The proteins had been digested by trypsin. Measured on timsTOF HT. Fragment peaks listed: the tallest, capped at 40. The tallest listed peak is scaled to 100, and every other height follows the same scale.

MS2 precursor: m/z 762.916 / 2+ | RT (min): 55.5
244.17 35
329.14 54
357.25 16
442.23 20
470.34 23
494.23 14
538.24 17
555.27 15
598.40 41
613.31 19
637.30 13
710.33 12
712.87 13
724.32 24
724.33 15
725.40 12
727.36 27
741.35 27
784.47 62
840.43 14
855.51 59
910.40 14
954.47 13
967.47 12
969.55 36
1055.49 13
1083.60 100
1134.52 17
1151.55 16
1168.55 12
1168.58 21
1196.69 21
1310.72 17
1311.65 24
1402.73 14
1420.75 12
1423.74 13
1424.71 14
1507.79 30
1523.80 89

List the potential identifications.
#1 DVNLNNAWQLIPK (confidence 99%)

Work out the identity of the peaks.
244.17 = y2; 329.14 = b3; 357.25 = y3; 442.23 = b4; 470.34 = y4; 598.40 = y5; 724.32 = b7-NH3; 741.35 = b7; 784.47 = y6; 855.51 = y7; 910.40 = b8-NH3; 969.55 = y8; 1055.49 = b9; 1083.60 = y9; 1151.55 = b10-NH3; 1168.58 = b10; 1196.69 = y10; 1310.72 = y11